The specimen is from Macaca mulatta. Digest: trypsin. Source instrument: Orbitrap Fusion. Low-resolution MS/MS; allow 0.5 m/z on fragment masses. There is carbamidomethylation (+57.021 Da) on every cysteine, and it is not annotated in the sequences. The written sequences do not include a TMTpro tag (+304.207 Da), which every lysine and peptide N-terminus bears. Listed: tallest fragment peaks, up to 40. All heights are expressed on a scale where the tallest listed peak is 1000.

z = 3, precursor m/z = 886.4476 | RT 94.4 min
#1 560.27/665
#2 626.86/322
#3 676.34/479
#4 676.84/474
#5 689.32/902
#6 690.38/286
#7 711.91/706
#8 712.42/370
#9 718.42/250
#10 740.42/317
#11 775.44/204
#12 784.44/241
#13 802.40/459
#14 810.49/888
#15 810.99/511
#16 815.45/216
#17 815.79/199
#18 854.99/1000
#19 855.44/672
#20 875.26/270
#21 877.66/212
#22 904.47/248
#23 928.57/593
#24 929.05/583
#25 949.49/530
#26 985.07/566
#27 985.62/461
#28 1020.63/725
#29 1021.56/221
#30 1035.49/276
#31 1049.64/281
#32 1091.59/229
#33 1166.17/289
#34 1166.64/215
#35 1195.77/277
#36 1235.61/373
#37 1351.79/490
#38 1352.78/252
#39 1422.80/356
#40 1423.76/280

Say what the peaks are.
* 560.27 = y4
* 689.32 = y5
* 690.38 = y5 isotope
* 711.91 = b11++
* 718.42 = b4
* 740.42 = b12++
* 802.40 = y6
* 810.49 = b14-H2O++
* 854.99 = b15++
* 877.66 = y16++
* 904.47 = b6
* 928.57 = b16++
* 949.49 = y7
* 985.07 = b17++
* 1020.63 = y8
* 1021.56 = y8 isotope
* 1049.64 = b18++
* 1091.59 = y9
* 1195.77 = b8
* 1235.61 = y11
* 1351.79 = b10
* 1352.78 = b10 isotope
* 1422.80 = b11
* 1423.76 = b11 isotope

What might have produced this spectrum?
NAVESVQYGVAGSAAFLECQPR (confidence 0.99)

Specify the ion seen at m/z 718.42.
Assignment for m/z 718.42: b4, i.e. the first 4 residues (NAVE), charge 1+.

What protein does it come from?
Semaphorin 3F (SEMA3F, F7HC49), residues 608 to 629.

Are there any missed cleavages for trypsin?
None.